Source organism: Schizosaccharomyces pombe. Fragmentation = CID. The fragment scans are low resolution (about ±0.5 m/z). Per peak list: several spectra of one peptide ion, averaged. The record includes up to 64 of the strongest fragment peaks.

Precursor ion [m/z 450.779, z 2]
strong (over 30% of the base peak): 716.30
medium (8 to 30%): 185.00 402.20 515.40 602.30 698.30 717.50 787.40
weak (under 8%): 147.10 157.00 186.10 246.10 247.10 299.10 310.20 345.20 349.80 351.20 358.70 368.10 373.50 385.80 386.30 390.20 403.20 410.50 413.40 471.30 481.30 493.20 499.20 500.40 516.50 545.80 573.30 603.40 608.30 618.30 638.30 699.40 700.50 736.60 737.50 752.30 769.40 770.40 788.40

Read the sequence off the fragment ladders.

The uncharged mass of the precursor at m/z 450.779 (2+) is 899.543 Da.

In the y series, reading runs from the C-terminus and begins at water plus a proton (19.018):
y2 246.10: +227.08 = a gap that could be A + R, or K/Q + V, or L/I + N
y3 345.20: +99.10 = V
y4 402.20: +57.00 = G
y5 515.40: +113.20 = L/I
y6 602.30: +86.90 = S
y7 716.30: +114.00 = N
y8 787.40: +71.10 = A
Delta mass, final y ion to intact peptide (MH+): 113.15 = L/I

b series, N-terminal residue first, counted from a proton (1.007):
b2 185.00: +183.99 = a gap that could be A + L/I, or P + S
b3 299.10: +114.10 = N
b5 499.20: +200.10 = a gap that could be A + E, or C + P, or L/I + S, or T + V

What the steps support is LANSLGV<227.08>; they leave the rest open. Any L could be I.

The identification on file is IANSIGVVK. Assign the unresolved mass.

VK accounts for the 227.08 gap (calc. 227.163).
Peptide mass: 899.544 Da (calculated).

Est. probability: 99%
Assigned peaks: a2 = 157.00, b2 = 185.00, y2 = 246.10, b3 = 299.10, y3 = 345.20, b4-H2O = 368.10, y4 = 402.20, y4 iso1 = 403.20, b5-H2O = 481.30, b5 = 499.20, b5 iso1 = 500.40, y5 = 515.40, y5 iso1 = 516.50, y6 = 602.30, y6 iso1 = 603.40, b7-NH3 = 638.30, y7-H2O = 698.30, y7 = 716.30, y8-H2O = 769.40, y8-NH3 = 770.40, y8 = 787.40, y8 iso1 = 788.40